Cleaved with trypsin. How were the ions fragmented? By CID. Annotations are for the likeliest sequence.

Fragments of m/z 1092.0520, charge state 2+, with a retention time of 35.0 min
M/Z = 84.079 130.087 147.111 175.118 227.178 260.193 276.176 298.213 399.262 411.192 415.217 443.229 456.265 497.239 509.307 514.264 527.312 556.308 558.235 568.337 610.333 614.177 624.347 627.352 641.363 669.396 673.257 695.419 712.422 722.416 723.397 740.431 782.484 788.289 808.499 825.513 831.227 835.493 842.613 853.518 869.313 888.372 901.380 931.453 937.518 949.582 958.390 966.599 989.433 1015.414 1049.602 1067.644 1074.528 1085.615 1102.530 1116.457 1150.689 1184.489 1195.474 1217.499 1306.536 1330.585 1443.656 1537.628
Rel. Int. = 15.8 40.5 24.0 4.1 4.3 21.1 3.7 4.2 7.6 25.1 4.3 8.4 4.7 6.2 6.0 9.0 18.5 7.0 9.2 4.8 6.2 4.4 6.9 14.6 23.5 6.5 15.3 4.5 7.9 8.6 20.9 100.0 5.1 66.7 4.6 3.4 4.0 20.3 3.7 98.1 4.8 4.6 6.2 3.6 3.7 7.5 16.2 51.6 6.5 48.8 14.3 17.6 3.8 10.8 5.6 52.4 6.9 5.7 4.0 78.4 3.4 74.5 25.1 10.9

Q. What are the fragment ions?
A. {"y1": 147.111, "y2": 260.193, "y3": 411.192, "y4": 558.235, "y5": 673.257, "y6": 788.289, "y7": 901.380, "y8": 958.390, "y9": 1015.414, "y10": 1116.457, "y11": 1217.499, "y12": 1330.585, "y13": 1443.656, "b2": 227.178, "b3": 298.213, "b4": 399.262, "b6": 527.312, "b7": 641.363, "b8": 740.431, "b9": 853.518, "b10": 966.599, "b11": 1067.644, "y1-NH3": 130.087, "b6-H2O": 509.307, "b7-NH3": 624.347, "b8-H2O": 722.416, "b8-NH3": 723.397, "b9-H2O": 835.493, "b10-NH3": 949.582, "b12-H2O": 1150.689}

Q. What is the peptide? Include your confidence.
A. ILATGANVILTTGGIDDM[+15.9949]C[+47.9847]LK
Estimated confidence: high, 90%

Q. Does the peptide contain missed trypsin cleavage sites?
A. No missed sites.